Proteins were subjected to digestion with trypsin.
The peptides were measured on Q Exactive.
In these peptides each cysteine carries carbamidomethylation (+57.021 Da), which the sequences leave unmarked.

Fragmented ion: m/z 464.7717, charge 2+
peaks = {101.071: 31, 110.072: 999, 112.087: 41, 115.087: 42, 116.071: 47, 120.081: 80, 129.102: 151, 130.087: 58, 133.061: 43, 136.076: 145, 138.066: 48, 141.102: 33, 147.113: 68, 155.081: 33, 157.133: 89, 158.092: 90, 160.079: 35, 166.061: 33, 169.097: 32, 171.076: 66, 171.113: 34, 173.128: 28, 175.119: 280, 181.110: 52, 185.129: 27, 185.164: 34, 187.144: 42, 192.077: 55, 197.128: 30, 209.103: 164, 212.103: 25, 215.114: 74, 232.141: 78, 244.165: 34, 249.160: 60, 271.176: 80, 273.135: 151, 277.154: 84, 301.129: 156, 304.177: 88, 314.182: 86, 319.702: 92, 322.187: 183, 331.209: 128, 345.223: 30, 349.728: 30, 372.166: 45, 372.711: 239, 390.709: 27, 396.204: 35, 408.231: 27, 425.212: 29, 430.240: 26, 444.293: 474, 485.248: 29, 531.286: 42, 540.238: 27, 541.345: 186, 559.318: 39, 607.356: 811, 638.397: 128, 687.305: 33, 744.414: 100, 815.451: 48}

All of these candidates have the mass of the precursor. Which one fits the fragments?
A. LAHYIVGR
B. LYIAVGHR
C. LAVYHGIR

Option A.

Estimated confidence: 99%
Ion assignments:
| m/z | ion |
|---|---|
| 110.072 | imm(H) |
| 112.087 | imm(R-NH3) |
| 136.076 | imm(Y) |
| 157.133 | a2+ |
| 158.092 | y1-NH3+ |
| 175.119 | y1+ |
| 181.110 | AH-CO internal |
| 185.129 | b2+ |
| 209.103 | AH internal |
| 215.114 | y2-NH3+ |
| 232.141 | y2+ |
| 249.160 | YI-CO internal |
| 273.135 | HY-CO internal |
| 277.154 | YI internal |
| 301.129 | HY internal |
| 314.182 | y3-NH3+ |
| 322.187 | b3+ |
| 331.209 | y3+ |
| 372.166 | AHY internal |
| 372.711 | y6++ |
| 408.231 | y7++ |
| 444.293 | y4+ |
| 485.248 | b4+ |
| 607.356 | y5+ |
| 744.414 | y6+ |
| 815.451 | y7+ |